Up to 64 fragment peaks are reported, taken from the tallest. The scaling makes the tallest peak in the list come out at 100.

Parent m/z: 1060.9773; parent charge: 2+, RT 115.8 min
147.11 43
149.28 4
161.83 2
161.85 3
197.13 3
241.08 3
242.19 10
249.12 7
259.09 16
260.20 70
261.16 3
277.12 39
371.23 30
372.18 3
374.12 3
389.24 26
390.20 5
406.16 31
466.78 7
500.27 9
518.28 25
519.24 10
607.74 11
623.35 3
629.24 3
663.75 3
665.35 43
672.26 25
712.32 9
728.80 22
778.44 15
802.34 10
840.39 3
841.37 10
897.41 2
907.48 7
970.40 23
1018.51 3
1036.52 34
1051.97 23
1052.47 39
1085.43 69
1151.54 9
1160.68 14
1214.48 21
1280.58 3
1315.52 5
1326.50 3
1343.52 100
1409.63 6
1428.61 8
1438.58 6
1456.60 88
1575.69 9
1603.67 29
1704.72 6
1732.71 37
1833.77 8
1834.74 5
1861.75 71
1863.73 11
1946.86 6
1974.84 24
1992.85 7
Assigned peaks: 147.11 y1, 260.20 y2, 389.24 y3, 518.28 y4, 665.35 y5, 778.44 y6, 907.48 y7, 1036.52 y8, 1151.54 y9, 1280.58 y10, 1409.63 y11, 840.39 y13^2, 897.41 y14^2, 712.32 b6, 841.37 b7, 970.40 b8, 1085.43 b9, 1214.48 b10, 607.74 b10^2, 1343.52 b11, 672.26 b11^2, 1456.60 b12, 728.80 b12^2, 1603.67 b13, 802.34 b13^2, 1732.71 b14, 1861.75 b15, 1974.84 b16, 242.19 y2-H2O, 371.23 y3-H2O, 500.27 y4-H2O, 1018.51 y8-H2O, 663.75 b11-NH3^2, 1438.58 b12-H2O, 1315.52 a11, 1428.61 a12, 1704.72 a14, 1833.77 a15, 1946.86 a16, 1051.97 parent-H2O^2, 1052.47 parent-NH3^2, 241.08 internal-EE-H2O, 249.12 internal-FE-CO, 259.09 internal-EE, 261.16 internal-IF, 277.12 internal-FE, 374.12 internal-EED, 390.20 internal-EIF, 406.16 internal-FEE
Best hit: C(pyrocam)LANNREEDEEIFEELK
P(correct): 0.70
Neutral mass: 2119.940 Da

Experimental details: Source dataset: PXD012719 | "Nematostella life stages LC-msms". Species of origin: Nematostella vectensis. Protease for the digest: trypsin. Peptides were fragmented with HCD and the spectra were recorded on Q Exactive.